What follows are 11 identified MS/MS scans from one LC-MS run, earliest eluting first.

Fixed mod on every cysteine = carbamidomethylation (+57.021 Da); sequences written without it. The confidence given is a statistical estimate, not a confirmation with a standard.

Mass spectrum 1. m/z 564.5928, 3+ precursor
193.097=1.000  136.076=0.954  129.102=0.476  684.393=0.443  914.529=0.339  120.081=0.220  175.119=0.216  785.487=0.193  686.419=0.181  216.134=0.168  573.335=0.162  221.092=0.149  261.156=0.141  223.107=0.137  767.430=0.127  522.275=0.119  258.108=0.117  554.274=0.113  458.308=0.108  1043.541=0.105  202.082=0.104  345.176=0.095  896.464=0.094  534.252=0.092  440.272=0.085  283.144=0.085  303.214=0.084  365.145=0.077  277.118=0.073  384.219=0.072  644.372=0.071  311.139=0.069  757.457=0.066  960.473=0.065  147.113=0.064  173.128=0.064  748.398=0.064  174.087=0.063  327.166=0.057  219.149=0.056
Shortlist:
1) GYNSYFEM(ox)PFHKR: 99%
PTMs: oxidation on M8
Order not shown by the fragments: G1-Y2, N3-Y5, E7-M8, P9-F10
Interpreted peaks:
120.081 imm F
136.076 imm Y
174.087 int(NS-CO)
175.119 y1
193.097 a2
202.082 int(NS)
221.092 b2
277.118 int(FE)
283.144 int(YF-CO)
303.214 y2
311.139 int(YF)
365.145 int(YNS)
440.272 y3
522.275 y8-CH4SO++
554.274 y8++
684.393 y5
767.430 y6-CH4SO
960.473 y7
1043.541 y8-CH4SO

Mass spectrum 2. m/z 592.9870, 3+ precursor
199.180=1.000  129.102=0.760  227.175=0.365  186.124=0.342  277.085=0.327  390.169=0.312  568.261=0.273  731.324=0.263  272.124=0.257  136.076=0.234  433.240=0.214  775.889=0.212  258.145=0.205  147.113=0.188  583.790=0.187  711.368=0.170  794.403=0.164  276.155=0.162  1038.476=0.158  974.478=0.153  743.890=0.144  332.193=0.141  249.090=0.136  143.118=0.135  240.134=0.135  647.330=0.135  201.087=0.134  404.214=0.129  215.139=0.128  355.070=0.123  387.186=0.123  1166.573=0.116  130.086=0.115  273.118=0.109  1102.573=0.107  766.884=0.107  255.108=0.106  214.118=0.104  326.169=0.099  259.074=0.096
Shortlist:
1) LLEAAIKDM(ox)ETITGQK: 90%
PTMs: oxidation on M9
Order not shown by the fragments: A4-I6, D8-I12, G14-Q15
Interpreted peaks:
129.102 y1-H2O
130.086 y1-NH3
147.113 y1
199.180 a2
227.175 b2
258.145 y2-NH3
272.124 int(EAA)
332.193 y3
433.240 y4
583.790 y10++
711.368 y13++
743.890 y14-CH4SO++
766.884 y14-H2O++
775.889 y14++
974.478 y9-CH4SO
1038.476 y9
1102.573 y10-CH4SO
1166.573 y10

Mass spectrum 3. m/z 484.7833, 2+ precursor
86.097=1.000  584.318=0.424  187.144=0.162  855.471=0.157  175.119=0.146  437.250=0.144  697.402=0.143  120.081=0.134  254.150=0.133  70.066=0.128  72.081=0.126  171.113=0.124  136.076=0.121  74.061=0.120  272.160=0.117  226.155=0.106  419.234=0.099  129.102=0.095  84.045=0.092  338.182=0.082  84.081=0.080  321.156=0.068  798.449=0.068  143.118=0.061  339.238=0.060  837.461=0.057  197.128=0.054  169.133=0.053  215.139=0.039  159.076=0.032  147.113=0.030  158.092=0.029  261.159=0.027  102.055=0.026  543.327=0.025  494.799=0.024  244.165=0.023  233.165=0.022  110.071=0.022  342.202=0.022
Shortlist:
1) LGTLFVYR: 99%
PTMs: none
Order not shown by the fragments: none
Interpreted peaks:
72.081 imm V
74.061 imm T
86.097 imm L/I
120.081 imm F
136.076 imm Y
143.118 a2
158.092 y1-NH3
159.076 int(GT)
171.113 b2
175.119 y1
187.144 int(TL-CO)
197.128 int(TL-H2O)
215.139 int(TL)
233.165 int(LF-CO)
244.165 a3
254.150 b3-H2O
261.159 int(LF)
272.160 b3
321.156 y2-NH3
338.182 y2
419.234 y7-H2O++
437.250 y3
584.318 y4
697.402 y5
798.449 y6
837.461 y7-H2O
855.471 y7

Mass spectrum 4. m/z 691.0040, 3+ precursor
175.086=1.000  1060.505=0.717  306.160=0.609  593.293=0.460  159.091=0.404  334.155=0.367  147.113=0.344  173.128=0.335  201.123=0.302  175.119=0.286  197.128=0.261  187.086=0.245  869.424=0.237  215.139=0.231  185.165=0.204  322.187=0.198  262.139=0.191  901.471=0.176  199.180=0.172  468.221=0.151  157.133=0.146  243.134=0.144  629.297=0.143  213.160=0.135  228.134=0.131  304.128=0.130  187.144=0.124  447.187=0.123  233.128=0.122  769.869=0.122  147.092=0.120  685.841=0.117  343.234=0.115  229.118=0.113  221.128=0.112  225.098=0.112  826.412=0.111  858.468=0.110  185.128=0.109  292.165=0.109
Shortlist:
1) FWSLEGYKPGQGQPSFDK: 90%
PTMs: none
Order not shown by the fragments: F1-W2, S3-K8, P9-Q13, P14-F16
Interpreted peaks:
147.113 y1
159.091 imm W
262.139 y2
306.160 a2
334.155 b2
447.187 int(PSFD)
468.221 int(PGQGQ)
593.293 y5
869.424 y16++
1060.505 y10

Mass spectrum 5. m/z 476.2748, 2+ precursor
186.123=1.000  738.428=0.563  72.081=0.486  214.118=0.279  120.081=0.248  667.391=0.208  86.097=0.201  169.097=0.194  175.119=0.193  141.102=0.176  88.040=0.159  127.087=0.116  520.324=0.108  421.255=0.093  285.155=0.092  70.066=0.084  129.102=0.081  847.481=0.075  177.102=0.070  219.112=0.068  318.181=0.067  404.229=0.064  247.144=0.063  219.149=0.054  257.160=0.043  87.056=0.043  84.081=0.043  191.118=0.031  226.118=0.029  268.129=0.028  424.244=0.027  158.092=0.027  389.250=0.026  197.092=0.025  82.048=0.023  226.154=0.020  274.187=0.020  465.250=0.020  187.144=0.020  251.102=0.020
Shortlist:
1) NVAFVFVR: 99%
PTMs: none
Order not shown by the fragments: N1-V2
Interpreted peaks:
72.081 imm V
87.056 a1
120.081 imm F
158.092 y1-NH3
175.119 y1
186.123 a2
191.118 int(AF-CO)
197.092 b2-NH3
214.118 b2
219.112 int(AF)
219.149 int(FV-CO)
247.144 int(FV)
257.160 a3
268.129 b3-NH3
274.187 y2
285.155 b3
318.181 int(VAF)
404.229 y3-NH3
421.255 y3
465.250 int(AFVF)
520.324 y4
667.391 y5
738.428 y6

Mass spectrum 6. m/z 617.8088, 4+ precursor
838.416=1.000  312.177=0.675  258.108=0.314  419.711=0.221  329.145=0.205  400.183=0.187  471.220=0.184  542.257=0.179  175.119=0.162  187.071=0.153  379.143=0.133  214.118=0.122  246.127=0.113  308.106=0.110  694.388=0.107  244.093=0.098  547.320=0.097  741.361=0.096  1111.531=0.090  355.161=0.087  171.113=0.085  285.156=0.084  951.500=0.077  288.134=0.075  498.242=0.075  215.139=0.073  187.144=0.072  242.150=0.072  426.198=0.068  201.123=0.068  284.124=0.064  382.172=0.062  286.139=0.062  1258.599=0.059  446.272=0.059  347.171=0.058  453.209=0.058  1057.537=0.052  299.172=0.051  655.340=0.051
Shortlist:
1) AADAAAAIGEGLQAFCIPGSVADHR: 99%
PTMs: only the fixed ones
Order not shown by the fragments: A1-D3, G9-A14, G19-V21, A22-D23
Interpreted peaks:
171.113 int(IG)
175.119 y1
187.071 int(AD)
214.118 int(AAA)
242.150 int(LQ)
244.093 int(GEG)
258.108 b3
285.156 int(AAAA)
286.139 int(VAD)
299.172 int(GLQ)
308.106 int(FC)
312.177 y2
329.145 b4
347.171 int(QAF)
379.143 int(AFC)
382.172 b5-H2O
400.183 b5
419.711 y8++
453.209 b6-H2O
471.220 b6
498.242 y4
542.257 b7
655.340 b8
741.361 y7
838.416 y8
951.500 y9
1111.531 y10
1258.599 y11

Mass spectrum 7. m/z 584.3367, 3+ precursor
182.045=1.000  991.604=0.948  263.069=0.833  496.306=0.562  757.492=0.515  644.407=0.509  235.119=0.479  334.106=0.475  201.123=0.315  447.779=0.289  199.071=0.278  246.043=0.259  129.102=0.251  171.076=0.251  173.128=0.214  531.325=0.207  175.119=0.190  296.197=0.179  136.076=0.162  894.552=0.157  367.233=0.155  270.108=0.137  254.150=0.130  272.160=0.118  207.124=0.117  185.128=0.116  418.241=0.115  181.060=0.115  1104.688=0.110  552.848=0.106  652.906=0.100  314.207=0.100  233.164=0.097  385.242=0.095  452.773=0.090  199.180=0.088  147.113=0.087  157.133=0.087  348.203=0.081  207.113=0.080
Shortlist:
1) DM(ox)ALSILPHLLITAAR: 99%
PTMs: oxidation on M2
Order not shown by the fragments: D1-M2, S5-I6, T13-A15
Interpreted peaks:
157.133 int(AL-CO)
173.128 int(LS-CO)
175.119 y1
185.128 int(AL)
199.071 b2-CH4SO
201.123 int(LS)
207.124 int(PH-CO)
235.119 int(PH)
254.150 int(ALS-H2O)
263.069 b2
270.108 b3-CH4SO
272.160 int(ALS)
296.197 int(LSI-H2O)
314.207 int(LSI)
334.106 b3
348.203 int(LPH)
385.242 int(ALSI)
418.241 y4
447.779 y8++
496.306 y9++
531.325 y5
552.848 y10++
644.407 y6
652.906 y12++
757.492 y7
894.552 y8
991.604 y9
1104.688 y10

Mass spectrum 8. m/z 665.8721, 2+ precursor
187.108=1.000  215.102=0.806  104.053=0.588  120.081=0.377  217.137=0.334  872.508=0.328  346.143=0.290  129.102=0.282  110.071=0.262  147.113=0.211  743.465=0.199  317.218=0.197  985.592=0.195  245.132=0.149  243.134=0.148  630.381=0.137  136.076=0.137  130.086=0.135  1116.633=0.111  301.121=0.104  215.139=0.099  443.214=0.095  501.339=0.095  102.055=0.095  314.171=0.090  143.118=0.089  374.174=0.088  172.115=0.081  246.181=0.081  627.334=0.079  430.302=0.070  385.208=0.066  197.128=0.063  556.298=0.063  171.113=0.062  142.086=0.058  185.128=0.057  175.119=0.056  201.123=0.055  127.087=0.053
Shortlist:
1) DVMLEIEAIAVK: 99%
PTMs: none
Order not shown by the fragments: D1-V2
Interpreted peaks:
102.055 imm E
104.053 imm M
129.102 y1-H2O
130.086 y1-NH3
143.118 int(AV-CO)
147.113 y1
171.113 int(AV)
185.128 int(AI)
187.108 a2
215.102 b2
215.139 int(LE-CO)
217.137 int(ML-CO)
243.134 int(LE)
245.132 int(ML)
246.181 y2
314.171 int(IEA)
317.218 y3
346.143 b3
374.174 int(MLE)
385.208 int(EAIA)
430.302 y4
443.214 int(EIEA)
501.339 y5
630.381 y6
743.465 y7
872.508 y8
985.592 y9
1116.633 y10

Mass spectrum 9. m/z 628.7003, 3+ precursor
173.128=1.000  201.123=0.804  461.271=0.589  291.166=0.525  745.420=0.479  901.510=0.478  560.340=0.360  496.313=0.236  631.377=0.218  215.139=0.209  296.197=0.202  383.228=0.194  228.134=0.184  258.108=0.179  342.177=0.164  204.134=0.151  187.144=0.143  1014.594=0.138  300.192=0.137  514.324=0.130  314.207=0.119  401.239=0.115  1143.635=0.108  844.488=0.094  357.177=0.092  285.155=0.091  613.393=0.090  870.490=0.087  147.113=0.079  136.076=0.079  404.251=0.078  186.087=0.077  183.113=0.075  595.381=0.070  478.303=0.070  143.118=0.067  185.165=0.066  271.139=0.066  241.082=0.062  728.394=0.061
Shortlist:
1) SLVTLVQELGVNAVGISGK: 99%
PTMs: none
Order not shown by the fragments: S1-L2
Interpreted peaks:
147.113 y1
173.128 a2
183.113 b2-H2O
186.087 int(NA)
187.144 int(TL-CO)
201.123 b2
204.134 y2
215.139 int(TL)
228.134 int(VQ)
258.108 int(QE)
271.139 int(GVN)
285.155 int(VNA)
291.166 y3
296.197 int(LVT-H2O)
300.192 b3
314.207 int(LVT)
342.177 int(GVNA)
357.177 int(VQE)
383.228 b4-H2O
401.239 b4
404.251 y4
461.271 y5
496.313 b5-H2O
514.324 b5
560.340 y6
595.381 b6-H2O
613.393 b6
631.377 y7
728.394 y8-NH3
745.420 y8
844.488 y9
870.490 b8
901.510 y10
1014.594 y11
1143.635 y12

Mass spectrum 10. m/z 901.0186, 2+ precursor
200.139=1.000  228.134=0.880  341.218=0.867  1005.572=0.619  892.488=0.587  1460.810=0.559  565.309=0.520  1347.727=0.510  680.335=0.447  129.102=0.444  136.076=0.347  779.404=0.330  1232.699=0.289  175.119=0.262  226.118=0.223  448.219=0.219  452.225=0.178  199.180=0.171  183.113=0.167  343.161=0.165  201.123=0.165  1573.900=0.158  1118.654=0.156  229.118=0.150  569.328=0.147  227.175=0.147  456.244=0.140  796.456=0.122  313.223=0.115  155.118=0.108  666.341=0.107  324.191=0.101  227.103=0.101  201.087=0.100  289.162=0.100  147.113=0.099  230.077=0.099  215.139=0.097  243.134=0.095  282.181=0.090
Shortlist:
1) NLLLDNLLLVDIYNR: 99%
PTMs: none
Order not shown by the fragments: N1-L2
Interpreted peaks:
136.076 imm Y
175.119 y1
199.180 int(LL-CO)
200.139 a2
201.123 int(LD-CO)
227.175 int(LL)
228.134 b2
229.118 int(LD)
230.077 int(DN)
289.162 y2
313.223 a3
324.191 b3-NH3
341.218 b3
343.161 int(LDN)
452.225 y3
456.244 int(LLDN)
565.309 y4
569.328 b5
666.341 b6-NH3
680.335 y5
779.404 y6
796.456 b7
892.488 y7
1005.572 y8
1118.654 y9
1232.699 y10
1347.727 y11
1460.810 y12
1573.900 y13

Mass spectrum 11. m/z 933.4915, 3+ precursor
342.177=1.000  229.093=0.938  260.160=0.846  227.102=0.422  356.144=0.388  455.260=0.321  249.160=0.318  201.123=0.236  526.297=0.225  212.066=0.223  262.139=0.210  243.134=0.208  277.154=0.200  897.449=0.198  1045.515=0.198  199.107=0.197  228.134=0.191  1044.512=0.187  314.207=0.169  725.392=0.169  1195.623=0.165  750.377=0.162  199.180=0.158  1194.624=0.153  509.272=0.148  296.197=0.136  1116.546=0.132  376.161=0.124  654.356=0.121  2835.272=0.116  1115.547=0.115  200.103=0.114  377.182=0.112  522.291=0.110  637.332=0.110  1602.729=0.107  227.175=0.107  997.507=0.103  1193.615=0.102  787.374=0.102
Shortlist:
1) NNILAQAGQSMLAQANQSTQGVLSLLQ: 90%
PTMs: none
Order not shown by the fragments: G8-S10, M11-L25, L26-Q27
Interpreted peaks:
199.180 int(IL-CO)
200.103 int(AQ)
201.123 int(LS)
212.066 b2-NH3
227.175 int(IL)
228.134 int(NI)
229.093 b2
243.134 y2-NH3
260.160 y2
296.197 int(LSL-H2O)
314.207 int(LSL)
342.177 b3
455.260 b4
509.272 b5-NH3
526.297 b5
637.332 b6-NH3
654.356 b6
725.392 b7
997.507 b10
Probable co-eluting peptide: YIINYVLENAPEEMAFFNNFIDK (3+), giving y2 262.139, b2 277.154, y4 522.291, y6 750.377, y7 897.449, y8 1044.512, y9 1115.547, b10 1193.615

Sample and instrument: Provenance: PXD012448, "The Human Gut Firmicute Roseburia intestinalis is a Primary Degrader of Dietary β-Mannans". The sample is from Roseburia intestinalis L1-82. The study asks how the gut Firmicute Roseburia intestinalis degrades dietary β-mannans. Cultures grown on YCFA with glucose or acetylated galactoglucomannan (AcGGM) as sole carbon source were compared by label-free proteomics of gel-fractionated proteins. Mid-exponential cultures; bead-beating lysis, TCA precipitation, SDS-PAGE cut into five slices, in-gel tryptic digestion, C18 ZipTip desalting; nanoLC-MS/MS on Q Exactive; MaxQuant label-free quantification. The sample: strain: L1-82; genome: PRJNA30005; medium: YCFA with 0.5% glucose; time: mid-exponential phase. enzyme=trypsin. Note that the data were acquired on Q Exactive with HCD fragmentation.